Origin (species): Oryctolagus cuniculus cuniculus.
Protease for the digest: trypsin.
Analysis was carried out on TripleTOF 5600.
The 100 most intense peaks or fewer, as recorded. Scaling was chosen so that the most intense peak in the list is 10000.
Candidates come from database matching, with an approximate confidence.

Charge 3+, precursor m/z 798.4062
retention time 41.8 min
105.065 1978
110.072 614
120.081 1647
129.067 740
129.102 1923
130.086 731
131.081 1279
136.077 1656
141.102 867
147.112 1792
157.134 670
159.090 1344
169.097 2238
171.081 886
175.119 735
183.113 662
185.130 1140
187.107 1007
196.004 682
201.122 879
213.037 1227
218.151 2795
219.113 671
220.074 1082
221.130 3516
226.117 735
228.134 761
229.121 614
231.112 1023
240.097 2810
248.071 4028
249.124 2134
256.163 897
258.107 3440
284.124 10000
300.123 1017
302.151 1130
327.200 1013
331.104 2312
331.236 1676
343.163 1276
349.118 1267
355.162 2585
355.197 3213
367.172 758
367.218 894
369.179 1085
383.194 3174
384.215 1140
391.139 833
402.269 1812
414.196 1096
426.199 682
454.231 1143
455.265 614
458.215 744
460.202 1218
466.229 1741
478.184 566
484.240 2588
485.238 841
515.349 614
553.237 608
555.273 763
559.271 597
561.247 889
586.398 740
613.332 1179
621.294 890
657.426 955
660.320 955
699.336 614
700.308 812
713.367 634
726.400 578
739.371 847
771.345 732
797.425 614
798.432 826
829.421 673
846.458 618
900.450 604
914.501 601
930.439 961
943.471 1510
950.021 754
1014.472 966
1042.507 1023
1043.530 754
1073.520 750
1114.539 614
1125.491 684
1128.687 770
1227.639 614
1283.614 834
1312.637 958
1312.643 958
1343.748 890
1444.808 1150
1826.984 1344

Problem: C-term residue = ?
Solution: Residue: lysine (K).

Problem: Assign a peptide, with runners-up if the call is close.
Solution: SC(cam)TFAPADVTSEKDVQAALAIAK (0.99)

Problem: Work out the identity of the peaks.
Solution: y1 at 147.112 | y2 at 218.151 | y3 at 331.236 | y4 at 402.269 | y5 at 515.349 | y6 at 586.398 | y7 at 657.426 | y13 at 1343.748 | y14 at 1444.808 | y18 at 1826.984 | b2 at 248.071 | b3 at 349.118 | y1-H2O at 129.102 | y1-NH3 at 130.086 | y2-NH3 at 201.122 | b3-H2O at 331.104 | b4-H2O at 478.184 | a2 at 220.074 | AAL internal at 256.163 | PAD internal at 284.124 | AALA internal at 327.200 | DVQ internal at 343.163 | APAD internal at 355.162 | PADV internal at 383.194 | DVQA internal at 414.196 | SEKD internal at 460.202 | PADVT internal at 484.240 | immonium F at 120.081

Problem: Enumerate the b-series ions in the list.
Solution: b2 and b3.

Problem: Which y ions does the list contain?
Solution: y1, y2, y3, y4, y5, y6, y7, y13, y14 and y18.

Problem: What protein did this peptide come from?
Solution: 3-hydroxyacyl-CoA dehydrogenase type-2 (HSD17B10, G1TES6), residues 156 to 178.